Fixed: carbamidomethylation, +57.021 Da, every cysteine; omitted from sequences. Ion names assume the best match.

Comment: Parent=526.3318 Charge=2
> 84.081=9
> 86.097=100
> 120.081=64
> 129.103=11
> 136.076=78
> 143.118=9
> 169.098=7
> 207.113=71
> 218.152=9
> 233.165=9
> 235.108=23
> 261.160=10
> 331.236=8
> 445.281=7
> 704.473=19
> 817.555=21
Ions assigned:
* 218.152 = y2+ +AK
* 331.236 = y3+ +L
* 704.473 = y6+ +FLL
* 817.555 = y7+ +L
* 235.108 = b2+ +AY
* 129.103 = y1-H2O+
* 207.113 = a2+
* 233.165 = internal-LF-CO
* 261.160 = internal-LF
* 84.081 = immonium K-NH3
* 86.097 = immonium L/I
* 120.081 = immonium F
* 136.076 = immonium Y
Leading candidate: AYLFLLLAK
Confidence: 99%
Modifications: none
Mass error: +1.2 ppm
Intensity explained: 95%
Bonds covered: 4 of 8
Residues whose order the peaks leave open: A1-Y2, F4-L6, A8-K9

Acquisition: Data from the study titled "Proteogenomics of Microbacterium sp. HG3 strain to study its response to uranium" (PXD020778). This one is from Microbacterium sp. The sample: strain: HG3. The proteins had been digested by trypsin. For these measurements the instrument was Q Exactive HF.